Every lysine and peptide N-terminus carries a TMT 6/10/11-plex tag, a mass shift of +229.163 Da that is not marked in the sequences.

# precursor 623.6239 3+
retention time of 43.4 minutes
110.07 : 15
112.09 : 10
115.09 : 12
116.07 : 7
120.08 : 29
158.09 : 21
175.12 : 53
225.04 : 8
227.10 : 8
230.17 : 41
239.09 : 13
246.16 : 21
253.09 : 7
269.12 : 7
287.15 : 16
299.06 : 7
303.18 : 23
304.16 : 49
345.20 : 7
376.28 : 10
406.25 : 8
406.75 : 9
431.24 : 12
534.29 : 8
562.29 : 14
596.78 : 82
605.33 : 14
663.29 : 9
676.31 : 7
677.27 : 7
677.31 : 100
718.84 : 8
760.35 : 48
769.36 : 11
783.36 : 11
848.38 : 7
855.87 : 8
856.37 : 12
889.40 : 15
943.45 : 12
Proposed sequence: GSGMDFREPTEEER
Assignment confidence: 0.99
Mods: only the fixed ones
Calculated monoisotopic mass: 1867.8573 Da
Error: -4.0 ppm
Matched intensity: 68%
Bonds covered: 9 of 13
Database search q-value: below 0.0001
Source protein: Eukaryotic translation initiation factor 4H (EIF4H, A0A9L0RKW5)
Location: 252-265
Neutral mass: 1867.850 Da
Order not fixed by the main ion series: G1-G3, F6-R7, T10-E11
Fragment annotation: immonium R-17 at 112.09, immonium F at 120.08, y1-17 at 158.09, y1 at 175.12, internal EP at 227.10, cleaved tag at 230.17, y2 at 304.16, b3 at 431.24, a4 at 534.29, b4 at 562.29, y9^2 at 596.78, y5 at 663.29, b5 at 677.31, b11^2 at 718.84, y6 at 760.35, b12^2 at 783.36, y7 at 889.40

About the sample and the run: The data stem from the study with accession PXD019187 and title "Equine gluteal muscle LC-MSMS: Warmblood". Sample source (organism): Equus caballus. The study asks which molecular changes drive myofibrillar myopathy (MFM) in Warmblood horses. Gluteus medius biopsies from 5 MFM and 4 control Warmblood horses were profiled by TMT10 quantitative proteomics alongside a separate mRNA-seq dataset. The sample: strain: Warmblood; material: gluteus medius muscle; mixed groups: myofibrillar myopathy and control horses in one TMT10 set; extract: RIPA buffer protein extract, tryptic peptides. The proteins underwent trypsin digestion. The instrument used was Q Exactive HF.